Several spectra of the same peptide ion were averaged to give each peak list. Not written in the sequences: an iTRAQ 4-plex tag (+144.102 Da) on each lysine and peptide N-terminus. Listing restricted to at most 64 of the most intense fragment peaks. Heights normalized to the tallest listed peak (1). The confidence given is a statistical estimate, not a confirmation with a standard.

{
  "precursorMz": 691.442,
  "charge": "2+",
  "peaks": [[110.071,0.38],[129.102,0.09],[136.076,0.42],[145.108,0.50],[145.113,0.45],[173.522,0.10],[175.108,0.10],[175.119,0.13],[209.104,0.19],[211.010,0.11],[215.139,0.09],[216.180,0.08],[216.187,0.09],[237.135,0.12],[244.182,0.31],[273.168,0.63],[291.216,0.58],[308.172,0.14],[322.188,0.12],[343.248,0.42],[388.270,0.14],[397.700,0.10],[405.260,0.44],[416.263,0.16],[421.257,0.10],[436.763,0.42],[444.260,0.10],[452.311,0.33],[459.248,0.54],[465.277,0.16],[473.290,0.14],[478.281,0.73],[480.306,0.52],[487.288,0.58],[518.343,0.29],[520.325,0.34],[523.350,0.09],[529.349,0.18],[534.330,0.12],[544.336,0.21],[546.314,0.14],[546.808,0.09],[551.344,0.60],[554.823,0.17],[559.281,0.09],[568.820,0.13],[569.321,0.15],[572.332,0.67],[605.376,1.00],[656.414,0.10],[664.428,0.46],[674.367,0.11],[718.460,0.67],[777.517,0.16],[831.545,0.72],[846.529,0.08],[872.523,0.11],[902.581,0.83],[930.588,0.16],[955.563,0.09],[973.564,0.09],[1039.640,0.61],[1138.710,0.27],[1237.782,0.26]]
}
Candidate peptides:
  VVHALISLNK, 0.99
Modified residues: only the fixed ones; Chemical formula: C58[13C]6H112N16[15N]2O15; Intensity explained: 54%; Order taken from the database: none
Peak assignments:
110.071  imm H
145.108  whole tag
209.104  internal HA
237.135  internal VH
291.216  y1
308.172  internal VHA
322.188  internal HAL
343.248  b2
405.260  y2
421.257  internal VHAL
452.311  a3
480.306  b3
518.343  y3
520.325  y8++
523.350  a4
551.344  b4
605.376  y4
664.428  b5
718.460  y5
777.517  b6
831.545  y6
846.529  b7-H2O
902.581  y7
1039.640  y8
1138.710  y9

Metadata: The sample analysed here came from Plasmodium falciparum. Which fragmentation method? HCD.